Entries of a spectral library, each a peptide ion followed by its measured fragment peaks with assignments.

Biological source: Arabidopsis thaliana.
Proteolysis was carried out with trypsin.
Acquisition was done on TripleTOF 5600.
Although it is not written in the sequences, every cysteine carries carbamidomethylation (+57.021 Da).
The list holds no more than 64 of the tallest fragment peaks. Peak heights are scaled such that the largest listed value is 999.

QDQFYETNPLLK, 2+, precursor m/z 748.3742
103.038/436
113.061/84
119.049/117
120.080/67 imm F
121.048/117
133.085/67
136.078/84 imm Y
147.066/85
199.098/84
213.084/84
226.083/84 b2-H2O
227.067/151 b2-NH3
235.122/218
243.128/117
244.093/444 b2
260.193/240 y2
275.112/871
319.136/336
323.172/101
324.231/102
354.136/101 b3-H2O
355.126/523 b3-NH3
372.150/318 b3
457.168/85
470.335/335 y4
474.192/168
502.194/436 b4-NH3
519.214/151 b4
567.343/101 y5-NH3
572.258/84
584.367/157 y5
588.865/84
651.273/101
665.257/156 b5-NH3
685.429/521 y6
703.338/492
739.373/524 prec-H2O++
739.867/605 prec-NH3++
746.010/67
794.322/67
796.430/117
812.344/51
814.461/999 y7
876.337/50
877.376/50
894.246/50
895.378/50
907.424/50
975.427/35
977.536/954 y8
979.522/50
992.381/50
1008.422/118 b8-H2O
1009.415/201
1054.507/85
1124.610/425 y9
1202.523/35
1236.637/84
1252.657/143 y10
1269.645/50
1295.712/50
1332.605/50 b11-NH3
1367.687/107 y11
1459.754/125
Match probability: 0.99

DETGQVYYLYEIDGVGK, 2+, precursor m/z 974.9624
287.139/107
360.232/55
384.144/80
385.135/80 b4-H2O
458.195/53
475.260/80 y5
531.202/134 b5
630.289/187
652.223/53
671.237/27
671.284/27
717.379/160 y7
765.332/53
775.307/53
793.321/162 b7
794.346/92
808.411/53
818.537/70
840.384/53
850.635/53
880.454/240 y8
957.552/80
965.966/107 prec-H2O++
993.524/187 y9
994.473/53
1051.452/65 b9-H2O
1069.476/135 b9
1156.594/429 y10
1157.625/53
1214.540/53 b10-H2O
1233.549/53
1319.661/999 y11
1361.590/53 b11
1418.649/27
1418.729/214 y12
1603.815/80 y14
1704.814/27 y15
1704.890/27
1745.729/27
1745.829/53
1746.680/27
1746.785/82
Match probability: 0.99